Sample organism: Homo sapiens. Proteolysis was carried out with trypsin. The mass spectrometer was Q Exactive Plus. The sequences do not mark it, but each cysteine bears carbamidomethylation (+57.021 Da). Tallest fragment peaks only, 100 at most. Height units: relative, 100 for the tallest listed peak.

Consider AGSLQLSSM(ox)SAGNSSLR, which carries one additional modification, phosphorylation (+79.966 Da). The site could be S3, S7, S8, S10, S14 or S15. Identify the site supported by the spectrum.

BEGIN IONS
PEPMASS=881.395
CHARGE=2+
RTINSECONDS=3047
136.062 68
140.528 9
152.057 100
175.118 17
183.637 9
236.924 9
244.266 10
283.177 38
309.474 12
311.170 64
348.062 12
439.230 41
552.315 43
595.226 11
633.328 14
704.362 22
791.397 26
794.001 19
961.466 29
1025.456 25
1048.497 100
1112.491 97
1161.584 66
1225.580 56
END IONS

The site turns out to be S3: AGS(ph)LQLSSM(ox)SAGNSSLR. Modification at S3 explains y11 at 1112.491 and y12 at 1225.580; modification at S7 does not. It is S3, and not S8, that fits y10 at 1025.456, y11 at 1112.491 and y12 at 1225.580. y8 at 791.397, y11 at 1112.491 and y12 at 1225.580 will fit S3 but will not fit S10.

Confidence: high
Ion assignments: y1 175.118, b4-H3PO4 311.170, b5-H3PO4 439.230, b6-H3PO4 552.315, y6 633.328, y7 704.362, y8 791.397, y10-CH4SO 961.466, y10 1025.456, y11-CH4SO 1048.497, y11 1112.491, y12-CH4SO 1161.584, y12 1225.580